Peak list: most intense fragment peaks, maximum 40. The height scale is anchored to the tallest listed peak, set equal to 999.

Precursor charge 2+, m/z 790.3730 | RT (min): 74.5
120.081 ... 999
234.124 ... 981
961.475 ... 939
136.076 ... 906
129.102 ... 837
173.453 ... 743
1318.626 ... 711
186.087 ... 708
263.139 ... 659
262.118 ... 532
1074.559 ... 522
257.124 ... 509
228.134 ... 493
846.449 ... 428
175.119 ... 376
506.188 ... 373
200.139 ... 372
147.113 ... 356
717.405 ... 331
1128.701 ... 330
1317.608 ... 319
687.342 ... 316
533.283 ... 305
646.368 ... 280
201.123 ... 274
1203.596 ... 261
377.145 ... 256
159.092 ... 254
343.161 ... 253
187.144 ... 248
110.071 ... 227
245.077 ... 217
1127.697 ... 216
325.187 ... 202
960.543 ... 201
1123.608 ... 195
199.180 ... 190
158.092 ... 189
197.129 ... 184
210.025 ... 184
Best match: NFDEIDEALRNPF, almost certain
Elemental formula: C70H102N18O24
Calculated monoisotopic mass: 1578.7314 Da
Precursor mass error: +0.0 ppm
Species: Sulfurospirillum multivorans
Neutral mass: 1578.731 Da
Order not fixed by the main ion series: N1-F2, R10-N11, P12-F13
Ions assigned: 120.081 (Imm-F); 234.124 (a2); 245.077 (int. DE); 262.118 (b2); 263.139 (y2); 377.145 (b3); 506.188 (b4); 533.283 (y4); 646.368 (y5); 717.405 (y6); 846.449 (y7); 961.475 (y8); 1074.559 (y9); 1203.596 (y10); 1317.608 (b11); 1318.626 (y11)

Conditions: Species in the dataset: Sulfurospirillum multivorans and Sulfurospirillum cavolei NBRC 109482. The sample: material: cells; extract: crude extract, short SDS gel cleanup. The digesting enzyme was trypsin. The peptide ions were fragmented by HCD; the mass spectrometer was Orbitrap Fusion.